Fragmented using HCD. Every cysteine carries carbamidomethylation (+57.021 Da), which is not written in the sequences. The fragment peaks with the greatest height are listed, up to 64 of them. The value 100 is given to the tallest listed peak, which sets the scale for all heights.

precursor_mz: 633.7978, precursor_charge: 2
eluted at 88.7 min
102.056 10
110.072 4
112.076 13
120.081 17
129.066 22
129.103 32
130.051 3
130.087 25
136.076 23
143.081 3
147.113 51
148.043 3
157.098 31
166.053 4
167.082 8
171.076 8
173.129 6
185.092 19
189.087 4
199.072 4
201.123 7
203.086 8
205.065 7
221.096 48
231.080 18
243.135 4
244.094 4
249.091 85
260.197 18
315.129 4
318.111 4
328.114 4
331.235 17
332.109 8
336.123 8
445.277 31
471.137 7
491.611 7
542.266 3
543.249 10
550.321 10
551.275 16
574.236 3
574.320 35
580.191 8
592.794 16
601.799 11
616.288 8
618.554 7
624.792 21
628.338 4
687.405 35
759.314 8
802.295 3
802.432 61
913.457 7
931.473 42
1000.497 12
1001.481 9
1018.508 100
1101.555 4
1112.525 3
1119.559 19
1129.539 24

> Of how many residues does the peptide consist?
11 residues long.

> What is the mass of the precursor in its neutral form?
Computed: 1265.581 Da. Method: (m/z − 1.00728) × 2.

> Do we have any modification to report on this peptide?
Yes, as follows: oxidation on M1.

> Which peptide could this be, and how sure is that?
M(ox)TSEDLENALK (0.99)

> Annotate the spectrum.
- 102.056: imm. E
- 129.103: y(1)-H2O
- 130.087: y(1)-NH3
- 147.113: y(1)
- 171.076: internal TS-H2O
- 185.092: b(2)-CH4SO
- 189.087: internal TS
- 221.096: a(2)
- 231.080: b(2)-H2O
- 243.135: internal LE
- 244.094: internal EN
- 249.091: b(2)
- 260.197: y(2)
- 315.129: internal ENA
- 318.111: b(3)-H2O
- 331.235: y(3)
- 332.109: internal SED
- 336.123: b(3)
- 445.277: y(4)
- 551.275: y(10)-H2O²⁺
- 574.320: y(5)
- 580.191: b(5)
- 601.799: prec-CH4SO²⁺
- 624.792: prec-H2O²⁺
- 687.405: y(6)
- 802.432: y(7)
- 913.457: y(8)-H2O
- 931.473: y(8)
- 1000.497: y(9)-H2O
- 1001.481: y(9)-NH3
- 1018.508: y(9)
- 1119.559: y(10)

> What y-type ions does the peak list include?
y1, y2, y3, y4, y5, y6, y7, y8, y9 and y10.

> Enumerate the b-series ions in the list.
b2, b3 and b5.